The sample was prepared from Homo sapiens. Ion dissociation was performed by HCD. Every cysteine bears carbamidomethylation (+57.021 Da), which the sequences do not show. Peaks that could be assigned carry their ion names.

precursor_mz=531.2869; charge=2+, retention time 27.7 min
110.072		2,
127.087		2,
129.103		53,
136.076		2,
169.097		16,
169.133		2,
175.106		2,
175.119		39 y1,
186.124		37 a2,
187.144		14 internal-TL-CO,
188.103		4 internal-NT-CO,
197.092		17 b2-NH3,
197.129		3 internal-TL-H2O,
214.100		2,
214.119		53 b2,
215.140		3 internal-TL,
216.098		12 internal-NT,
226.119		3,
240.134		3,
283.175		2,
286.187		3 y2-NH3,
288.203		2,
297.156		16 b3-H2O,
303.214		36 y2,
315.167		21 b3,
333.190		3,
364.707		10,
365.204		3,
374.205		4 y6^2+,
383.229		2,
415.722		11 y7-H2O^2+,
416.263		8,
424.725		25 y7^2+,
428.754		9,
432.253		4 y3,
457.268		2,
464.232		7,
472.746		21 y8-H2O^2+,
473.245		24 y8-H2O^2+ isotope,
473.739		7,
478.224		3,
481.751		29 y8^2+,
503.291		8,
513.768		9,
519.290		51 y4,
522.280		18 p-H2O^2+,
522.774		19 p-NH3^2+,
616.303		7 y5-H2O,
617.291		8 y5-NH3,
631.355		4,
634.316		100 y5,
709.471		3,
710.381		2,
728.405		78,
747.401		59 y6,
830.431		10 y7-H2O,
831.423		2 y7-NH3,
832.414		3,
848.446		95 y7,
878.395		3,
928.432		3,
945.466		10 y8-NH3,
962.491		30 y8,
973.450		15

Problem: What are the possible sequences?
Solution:
* VNTLDSEKR [0.99]

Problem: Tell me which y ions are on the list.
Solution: y1, y2, y3, y4, y5, y6, y7 and y8.

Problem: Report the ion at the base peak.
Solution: m/z 634.316 is labelled y5, which refers to the last 5 residues (DSEKR), charge 1+.